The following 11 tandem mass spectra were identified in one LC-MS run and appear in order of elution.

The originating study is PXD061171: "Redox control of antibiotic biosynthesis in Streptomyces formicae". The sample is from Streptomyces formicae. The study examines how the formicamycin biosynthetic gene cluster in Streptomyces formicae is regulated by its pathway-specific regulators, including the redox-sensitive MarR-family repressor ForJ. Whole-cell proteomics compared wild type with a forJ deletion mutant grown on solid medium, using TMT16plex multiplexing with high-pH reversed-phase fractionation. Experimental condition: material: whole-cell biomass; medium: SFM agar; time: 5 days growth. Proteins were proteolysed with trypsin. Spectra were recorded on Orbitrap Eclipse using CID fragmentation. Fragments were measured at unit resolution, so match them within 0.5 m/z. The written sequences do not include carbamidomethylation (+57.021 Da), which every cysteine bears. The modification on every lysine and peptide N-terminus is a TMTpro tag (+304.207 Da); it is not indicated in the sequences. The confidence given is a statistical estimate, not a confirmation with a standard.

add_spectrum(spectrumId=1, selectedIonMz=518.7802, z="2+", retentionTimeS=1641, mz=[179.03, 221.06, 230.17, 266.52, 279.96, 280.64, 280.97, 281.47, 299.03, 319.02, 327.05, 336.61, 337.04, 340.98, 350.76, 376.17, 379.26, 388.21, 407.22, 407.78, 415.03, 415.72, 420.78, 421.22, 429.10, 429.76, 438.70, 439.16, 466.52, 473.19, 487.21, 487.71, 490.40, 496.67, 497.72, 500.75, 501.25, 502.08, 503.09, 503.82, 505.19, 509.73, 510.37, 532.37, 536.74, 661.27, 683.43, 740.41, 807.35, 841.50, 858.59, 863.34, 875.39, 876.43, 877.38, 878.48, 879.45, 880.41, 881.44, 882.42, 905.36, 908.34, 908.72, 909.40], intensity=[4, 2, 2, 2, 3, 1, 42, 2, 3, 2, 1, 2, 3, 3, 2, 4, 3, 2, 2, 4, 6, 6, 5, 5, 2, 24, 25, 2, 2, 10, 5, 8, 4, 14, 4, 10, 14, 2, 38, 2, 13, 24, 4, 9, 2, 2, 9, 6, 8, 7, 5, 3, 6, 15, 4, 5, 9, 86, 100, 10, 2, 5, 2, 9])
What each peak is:
179.03 → y1
279.96 → y2
319.02 → y3-H2O
337.04 → y3
376.17 → b1
429.76 → b6++
487.21 → y5-H2O
505.19 → y5
509.73 → prec-H2O++
532.37 → b2
661.27 → y6
683.43 → b4-NH3
740.41 → b5-NH3
841.50 → b6-NH3
858.59 → b6
Assignment: ARPAGTC (confident, 99%)

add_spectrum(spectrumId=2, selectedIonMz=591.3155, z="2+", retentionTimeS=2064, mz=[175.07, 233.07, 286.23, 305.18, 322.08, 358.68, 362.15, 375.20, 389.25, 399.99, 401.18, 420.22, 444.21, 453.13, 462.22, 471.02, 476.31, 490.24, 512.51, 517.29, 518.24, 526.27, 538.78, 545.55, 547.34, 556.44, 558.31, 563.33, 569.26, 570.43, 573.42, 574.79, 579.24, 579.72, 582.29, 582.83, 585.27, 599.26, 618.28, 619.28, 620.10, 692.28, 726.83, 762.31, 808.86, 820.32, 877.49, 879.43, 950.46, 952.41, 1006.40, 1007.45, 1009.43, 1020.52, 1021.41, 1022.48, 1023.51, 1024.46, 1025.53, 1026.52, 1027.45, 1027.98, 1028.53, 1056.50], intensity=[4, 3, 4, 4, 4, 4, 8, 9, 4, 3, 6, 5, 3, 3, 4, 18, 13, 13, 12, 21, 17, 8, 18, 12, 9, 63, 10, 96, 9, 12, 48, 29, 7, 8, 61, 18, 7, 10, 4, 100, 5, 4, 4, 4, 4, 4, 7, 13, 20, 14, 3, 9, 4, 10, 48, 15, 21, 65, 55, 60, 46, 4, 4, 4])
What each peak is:
175.07 → y1
362.15 → b1
462.22 → a2
490.24 → b2
563.33 → y5
582.29 → prec-H2O++
619.28 → b3
620.10 → b3 M+1
692.28 → y6
820.32 → y7
879.43 → b5
950.46 → b6
1007.45 → b7
Assignment: GQEPYAGR (confident, 99%)

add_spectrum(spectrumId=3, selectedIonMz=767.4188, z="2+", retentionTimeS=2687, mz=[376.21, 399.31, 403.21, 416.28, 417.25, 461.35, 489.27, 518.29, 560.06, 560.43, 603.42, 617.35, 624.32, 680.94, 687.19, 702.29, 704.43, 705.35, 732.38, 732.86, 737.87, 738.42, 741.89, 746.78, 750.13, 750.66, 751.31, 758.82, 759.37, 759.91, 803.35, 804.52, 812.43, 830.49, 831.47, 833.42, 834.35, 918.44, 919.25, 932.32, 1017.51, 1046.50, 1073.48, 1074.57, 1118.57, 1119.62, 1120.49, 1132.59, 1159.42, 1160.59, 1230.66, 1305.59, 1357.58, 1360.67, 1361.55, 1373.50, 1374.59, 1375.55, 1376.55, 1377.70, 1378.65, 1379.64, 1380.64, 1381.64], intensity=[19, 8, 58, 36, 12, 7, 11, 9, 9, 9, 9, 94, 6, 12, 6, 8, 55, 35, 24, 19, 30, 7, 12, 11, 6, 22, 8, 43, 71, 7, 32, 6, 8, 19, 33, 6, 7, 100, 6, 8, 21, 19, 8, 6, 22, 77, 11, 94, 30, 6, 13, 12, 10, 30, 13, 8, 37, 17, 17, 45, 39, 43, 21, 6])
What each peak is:
399.31 → y3-NH3
416.28 → y3
417.25 → y3 M+1
461.35 → b1
518.29 → b2
560.06 → b8++
687.19 → b4-NH3
704.43 → b4
758.82 → prec-H2O++
759.37 → prec-NH3++
812.43 → y7-H2O
830.49 → y7
833.42 → b5
932.32 → b6
1073.48 → y10
1074.57 → y10 M+1
1118.57 → b8
Assignment: RGADEVADQLR (probable, 90%)

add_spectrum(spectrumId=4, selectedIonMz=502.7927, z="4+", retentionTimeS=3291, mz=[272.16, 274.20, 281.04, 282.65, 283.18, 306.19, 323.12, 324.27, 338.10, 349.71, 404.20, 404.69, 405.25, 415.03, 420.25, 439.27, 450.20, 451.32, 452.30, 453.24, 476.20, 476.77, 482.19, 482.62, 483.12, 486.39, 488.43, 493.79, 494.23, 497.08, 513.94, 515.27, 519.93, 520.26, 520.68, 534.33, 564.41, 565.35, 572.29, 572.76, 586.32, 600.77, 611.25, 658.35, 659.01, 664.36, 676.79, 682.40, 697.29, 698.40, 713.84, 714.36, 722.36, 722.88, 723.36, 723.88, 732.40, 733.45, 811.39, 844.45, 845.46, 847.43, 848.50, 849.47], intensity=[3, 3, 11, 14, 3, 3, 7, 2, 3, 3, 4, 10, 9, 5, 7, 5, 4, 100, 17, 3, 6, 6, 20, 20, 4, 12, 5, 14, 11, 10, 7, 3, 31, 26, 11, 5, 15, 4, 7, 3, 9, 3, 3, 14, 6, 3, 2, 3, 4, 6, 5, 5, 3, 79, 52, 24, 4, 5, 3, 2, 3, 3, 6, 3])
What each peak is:
282.65 → y2++
404.69 → b2++ or y4++
451.32 → y1
452.30 → y1 M+1
486.39 → b3++
564.41 → y2
565.35 → y2 M+1
658.35 → b7++
722.88 → b8++
Assignment: AKYGDGDELK (confident, 99%)

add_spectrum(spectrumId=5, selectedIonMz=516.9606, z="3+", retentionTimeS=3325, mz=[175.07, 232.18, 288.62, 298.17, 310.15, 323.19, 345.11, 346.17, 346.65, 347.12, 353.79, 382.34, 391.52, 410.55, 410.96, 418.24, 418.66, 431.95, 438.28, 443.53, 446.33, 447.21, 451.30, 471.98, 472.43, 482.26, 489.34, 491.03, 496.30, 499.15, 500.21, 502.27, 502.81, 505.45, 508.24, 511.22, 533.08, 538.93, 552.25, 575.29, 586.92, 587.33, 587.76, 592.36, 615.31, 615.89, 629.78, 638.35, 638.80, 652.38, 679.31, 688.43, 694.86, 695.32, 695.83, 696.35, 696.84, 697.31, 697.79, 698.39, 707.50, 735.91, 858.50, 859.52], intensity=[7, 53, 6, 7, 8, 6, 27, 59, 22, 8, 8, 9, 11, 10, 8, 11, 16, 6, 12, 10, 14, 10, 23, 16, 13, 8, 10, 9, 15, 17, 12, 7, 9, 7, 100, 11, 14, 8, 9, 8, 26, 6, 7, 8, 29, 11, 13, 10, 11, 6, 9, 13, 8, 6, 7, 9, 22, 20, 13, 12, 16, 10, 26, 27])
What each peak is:
175.07 → y1
345.11 → y6++
346.17 → b3++
446.33 → y4
511.22 → prec-H2O+++
552.25 → b7++
575.29 → y5
638.35 → b9++
688.43 → y6
858.50 → y8
Assignment: RDDGILEATVR (confident, 99%)

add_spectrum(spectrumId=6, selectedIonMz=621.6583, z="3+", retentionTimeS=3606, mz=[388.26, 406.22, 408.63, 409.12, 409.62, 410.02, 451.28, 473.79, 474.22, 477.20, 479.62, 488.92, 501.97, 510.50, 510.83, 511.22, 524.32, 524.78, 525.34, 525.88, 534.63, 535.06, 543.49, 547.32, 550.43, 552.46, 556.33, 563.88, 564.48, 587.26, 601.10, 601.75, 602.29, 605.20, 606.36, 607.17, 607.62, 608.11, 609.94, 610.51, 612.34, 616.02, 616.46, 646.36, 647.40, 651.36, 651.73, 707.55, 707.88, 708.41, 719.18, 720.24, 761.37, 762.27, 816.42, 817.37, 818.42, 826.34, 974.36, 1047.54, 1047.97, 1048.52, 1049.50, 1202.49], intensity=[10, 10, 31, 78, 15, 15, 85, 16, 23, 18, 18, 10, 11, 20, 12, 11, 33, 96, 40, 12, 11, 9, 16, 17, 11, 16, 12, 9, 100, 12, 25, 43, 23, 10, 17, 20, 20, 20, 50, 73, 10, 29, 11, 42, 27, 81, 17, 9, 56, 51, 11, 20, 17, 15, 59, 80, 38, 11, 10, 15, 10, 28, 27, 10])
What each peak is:
388.26 → y3-H2O
406.22 → y3
409.12 → y7++
477.20 → y4
524.78 → b7++
547.32 → b2
606.36 → y5
616.02 → prec-H2O+++
646.36 → b3
719.18 → y6
761.37 → b4
816.42 → y7
974.36 → y9
1047.54 → b7
Assignment: ELVDQGTPIEAACR (probable, 90%)

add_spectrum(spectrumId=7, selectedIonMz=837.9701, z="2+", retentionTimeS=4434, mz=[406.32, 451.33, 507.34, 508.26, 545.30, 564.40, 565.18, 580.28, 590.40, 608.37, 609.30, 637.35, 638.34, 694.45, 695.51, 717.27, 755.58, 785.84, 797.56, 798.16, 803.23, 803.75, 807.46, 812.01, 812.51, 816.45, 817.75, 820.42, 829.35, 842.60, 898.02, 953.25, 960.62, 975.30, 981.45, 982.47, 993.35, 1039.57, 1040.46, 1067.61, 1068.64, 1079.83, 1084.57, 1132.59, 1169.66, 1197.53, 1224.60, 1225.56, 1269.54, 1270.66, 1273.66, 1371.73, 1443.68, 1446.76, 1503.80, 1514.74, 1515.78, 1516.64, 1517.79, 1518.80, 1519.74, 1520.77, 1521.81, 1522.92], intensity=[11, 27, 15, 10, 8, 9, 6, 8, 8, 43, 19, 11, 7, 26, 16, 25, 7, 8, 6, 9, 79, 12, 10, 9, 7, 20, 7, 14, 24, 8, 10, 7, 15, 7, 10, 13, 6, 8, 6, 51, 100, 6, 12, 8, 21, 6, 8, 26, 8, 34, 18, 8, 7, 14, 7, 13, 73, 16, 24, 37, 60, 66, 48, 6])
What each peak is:
406.32 → b1
451.33 → y1
507.34 → b2
580.28 → a3
590.40 → b3-H2O
608.37 → b3
609.30 → b3 M+1
637.35 → y2
694.45 → y3
816.45 → b5-H2O
981.45 → b6
1067.61 → y6
1224.60 → b8
Assignment: TTTPEFGWK (confident, 99%)

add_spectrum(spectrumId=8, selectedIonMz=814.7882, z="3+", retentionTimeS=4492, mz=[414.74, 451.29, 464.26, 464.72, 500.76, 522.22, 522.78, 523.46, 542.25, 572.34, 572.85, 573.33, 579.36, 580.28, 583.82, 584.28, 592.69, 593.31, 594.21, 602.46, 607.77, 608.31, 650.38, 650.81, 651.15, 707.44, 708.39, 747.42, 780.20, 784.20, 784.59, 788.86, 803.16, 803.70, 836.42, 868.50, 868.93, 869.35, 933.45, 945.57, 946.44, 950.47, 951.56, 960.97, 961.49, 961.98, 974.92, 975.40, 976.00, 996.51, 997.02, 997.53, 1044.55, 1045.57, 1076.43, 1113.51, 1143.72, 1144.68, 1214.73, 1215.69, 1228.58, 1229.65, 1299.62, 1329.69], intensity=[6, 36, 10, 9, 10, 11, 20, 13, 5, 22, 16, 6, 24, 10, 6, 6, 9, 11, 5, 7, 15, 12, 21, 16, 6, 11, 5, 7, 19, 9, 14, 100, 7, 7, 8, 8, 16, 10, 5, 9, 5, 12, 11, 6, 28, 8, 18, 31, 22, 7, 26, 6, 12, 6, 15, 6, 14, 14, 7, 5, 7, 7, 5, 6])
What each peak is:
451.29 → y1
522.22 → y2
522.78 → b9++
542.25 → b3-H2O
572.34 → b10++
579.36 → y3
580.28 → y3 M+1
607.77 → b11++
650.38 → y9++
707.44 → y4
708.39 → y4 M+1
836.42 → y5
868.50 → b15++
945.57 → b8
946.44 → b8 M+1
950.47 → y6
961.49 → b17++
997.02 → b18++
1044.55 → b9
1045.57 → b9 M+1
1113.51 → y7
1143.72 → b10
1214.73 → b11
1215.69 → b11 M+1
1228.58 → y8
1299.62 → y9
1329.69 → b12
Assignment: LAAAGASVVVADYNEQGAK (confident, 99%)

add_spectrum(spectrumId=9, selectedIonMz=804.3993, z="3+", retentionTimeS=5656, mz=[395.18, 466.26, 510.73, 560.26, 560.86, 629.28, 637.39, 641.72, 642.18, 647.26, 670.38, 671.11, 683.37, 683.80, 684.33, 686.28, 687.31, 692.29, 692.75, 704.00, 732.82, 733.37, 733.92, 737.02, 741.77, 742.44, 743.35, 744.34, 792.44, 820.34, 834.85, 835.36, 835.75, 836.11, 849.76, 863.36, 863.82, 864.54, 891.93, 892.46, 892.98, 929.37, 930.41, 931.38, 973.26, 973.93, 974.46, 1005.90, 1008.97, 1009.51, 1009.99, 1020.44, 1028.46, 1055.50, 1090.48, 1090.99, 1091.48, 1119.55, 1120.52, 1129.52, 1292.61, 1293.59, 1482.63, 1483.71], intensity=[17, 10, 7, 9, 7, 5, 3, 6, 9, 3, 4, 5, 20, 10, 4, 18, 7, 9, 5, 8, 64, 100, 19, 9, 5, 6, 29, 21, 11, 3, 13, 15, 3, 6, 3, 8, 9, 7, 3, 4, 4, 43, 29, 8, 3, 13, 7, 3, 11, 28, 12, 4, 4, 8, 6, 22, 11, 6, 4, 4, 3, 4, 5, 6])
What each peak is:
395.18 → y3
466.26 → y4
560.26 → b8++
629.28 → y5
642.18 → b9++
683.37 → b10-H2O++
686.28 → y6
692.29 → b10++
733.37 → b11-H2O++
741.77 → b11++
743.35 → y7
792.44 → a5
820.34 → b5
835.36 → b12++
863.82 → b13++
891.93 → b14++
929.37 → y8
930.41 → y8 M+1
973.93 → b15++
1008.97 → b16++
1020.44 → b7
1028.46 → y9
1090.99 → b17++
1091.48 → a8
1119.55 → b8
1120.52 → b8 M+1
1129.52 → y10
1292.61 → y11
1482.63 → b11
1483.71 → b11 M+1
Assignment: TDADLAEVYTVWGGYAYGR (confident, 99%)

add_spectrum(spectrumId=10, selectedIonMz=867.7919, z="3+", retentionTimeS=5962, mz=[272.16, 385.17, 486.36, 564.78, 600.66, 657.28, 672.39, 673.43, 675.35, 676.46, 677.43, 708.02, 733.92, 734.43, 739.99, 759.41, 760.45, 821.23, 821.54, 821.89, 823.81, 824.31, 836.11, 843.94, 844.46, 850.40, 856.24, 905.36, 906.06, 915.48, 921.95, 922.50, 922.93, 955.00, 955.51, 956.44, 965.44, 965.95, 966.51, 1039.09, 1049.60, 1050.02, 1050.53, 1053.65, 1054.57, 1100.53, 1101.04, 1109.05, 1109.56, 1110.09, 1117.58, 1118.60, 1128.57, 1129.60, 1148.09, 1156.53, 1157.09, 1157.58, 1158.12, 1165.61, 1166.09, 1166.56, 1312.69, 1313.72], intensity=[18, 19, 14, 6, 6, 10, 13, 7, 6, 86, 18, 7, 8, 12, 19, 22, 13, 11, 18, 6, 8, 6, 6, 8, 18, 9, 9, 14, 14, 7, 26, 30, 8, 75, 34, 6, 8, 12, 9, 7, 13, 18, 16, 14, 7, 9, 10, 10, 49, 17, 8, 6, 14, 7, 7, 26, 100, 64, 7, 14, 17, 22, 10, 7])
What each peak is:
272.16 → y2
385.17 → y3
486.36 → y4
564.78 → b8++
672.39 → y5
673.43 → y5 M+1
733.92 → b12-H2O++
759.41 → y6
760.45 → y6 M+1
843.94 → b14++
915.48 → y8
921.95 → b16++
955.51 → b6-NH3
965.95 → b17++
1049.60 → b18-H2O++
1109.05 → b19++
1117.58 → y10
1118.60 → y10 M+1
1128.57 → b8
1129.60 → b8 M+1
1157.09 → b20-H2O++
1166.09 → b20++
1312.69 → b10
1313.72 → b10 M+1
Assignment: FNTSFAGVALTADSGVSWTLPR (probable, 90%)

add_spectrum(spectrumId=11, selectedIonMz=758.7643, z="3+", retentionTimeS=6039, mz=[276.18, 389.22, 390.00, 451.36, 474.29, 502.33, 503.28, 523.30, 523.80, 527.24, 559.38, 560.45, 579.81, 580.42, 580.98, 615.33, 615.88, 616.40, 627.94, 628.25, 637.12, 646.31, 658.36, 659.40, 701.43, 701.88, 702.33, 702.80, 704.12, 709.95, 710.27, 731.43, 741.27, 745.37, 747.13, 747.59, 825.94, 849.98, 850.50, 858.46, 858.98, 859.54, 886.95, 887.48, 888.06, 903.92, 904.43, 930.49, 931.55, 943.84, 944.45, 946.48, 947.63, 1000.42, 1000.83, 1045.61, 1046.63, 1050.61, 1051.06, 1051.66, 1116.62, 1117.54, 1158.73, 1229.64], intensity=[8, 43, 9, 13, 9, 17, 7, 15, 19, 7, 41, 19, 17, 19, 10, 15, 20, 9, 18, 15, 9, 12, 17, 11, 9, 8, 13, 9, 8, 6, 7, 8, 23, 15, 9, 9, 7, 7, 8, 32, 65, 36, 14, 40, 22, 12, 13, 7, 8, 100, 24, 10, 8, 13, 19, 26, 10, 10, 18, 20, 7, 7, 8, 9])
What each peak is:
276.18 → y2
389.22 → y3
502.33 → y4
503.28 → y4 M+1
523.30 → y10++
559.38 → y5
560.45 → y5 M+1
615.33 → y12++ or b9++
658.36 → y6
701.43 → b11++
745.37 → b12++
858.46 → b14++
887.48 → b15++
930.49 → y9
943.84 → b16++
946.48 → b6
947.63 → b6 M+1
1045.61 → y10 or b7
1051.06 → b18++
1116.62 → y11
1158.73 → b8
1229.64 → y12 or b9
Assignment: LDGGWIVLADGSQVGILTR (confident, 99%)